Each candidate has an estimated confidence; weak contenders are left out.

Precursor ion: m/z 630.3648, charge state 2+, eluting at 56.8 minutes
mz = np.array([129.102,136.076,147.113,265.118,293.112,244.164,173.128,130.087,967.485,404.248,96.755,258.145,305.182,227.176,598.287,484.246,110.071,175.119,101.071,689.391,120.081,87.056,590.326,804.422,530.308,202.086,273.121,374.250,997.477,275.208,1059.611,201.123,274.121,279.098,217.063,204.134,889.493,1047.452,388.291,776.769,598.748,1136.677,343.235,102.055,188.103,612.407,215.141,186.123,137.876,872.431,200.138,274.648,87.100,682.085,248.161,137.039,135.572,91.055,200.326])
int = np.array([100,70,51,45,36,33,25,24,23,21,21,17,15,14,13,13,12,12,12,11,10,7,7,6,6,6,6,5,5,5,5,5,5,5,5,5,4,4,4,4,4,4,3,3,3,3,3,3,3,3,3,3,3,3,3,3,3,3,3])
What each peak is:
* 147.11 = y1
* 275.21 = y2
* 388.29 = y3
* 889.49 = y7
* 1059.61 = y9
* 530.31 = y9++
* 201.12 = b2
* 258.15 = b3
* 872.43 = b8
* 129.10 = y1-H2O
* 130.09 = y1-NH3
* 173.13 = a2
* 102.06 = imm E
Assignment: SLGLKDEEIKK - 0.99
Modifications: none; Precursor error: +1.4 ppm; Bond coverage: 6 of 10; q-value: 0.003; Protein match: leucine--tRNA ligase (TRIADDRAFT_61696, B3SBQ2); Neutral mass: 1258.715 Da; Order not shown by the fragments: S1-L2, K5-E8

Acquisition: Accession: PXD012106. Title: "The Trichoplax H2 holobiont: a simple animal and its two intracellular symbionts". Source organism: Trichoplax sp. H2. Experimental condition: material: whole animals. The sample was digested using trypsin. Instrument = Q Exactive; fragmentation = HCD.